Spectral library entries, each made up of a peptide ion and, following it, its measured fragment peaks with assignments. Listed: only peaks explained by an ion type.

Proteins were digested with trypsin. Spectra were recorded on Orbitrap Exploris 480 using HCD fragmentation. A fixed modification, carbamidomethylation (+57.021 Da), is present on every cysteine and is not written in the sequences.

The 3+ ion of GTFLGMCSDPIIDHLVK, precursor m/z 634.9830
1. 104.053:854 "immonium M"
2. 120.081:10000 "immonium F"
3. 129.102:1504 "y(1)-H2O"
4. 133.043:1716 "immonium C(cam)"
5. 147.113:1660 "y(1)"
6. 159.077:894 "b(2)"
7. 288.134:4446 "b(3)-H2O"
8. 306.144:1108 "b(3)"
9. 363.095:1359 "int. CSD"
10. 496.323:975 "y(4)"
11. 724.433:1642 "y(6)"
12. 742.865:787 "y(13)++"
13. 934.571:3794 "y(8)"
14. 1136.631:1153 "y(10)"
Assignment confidence: very strong, 99%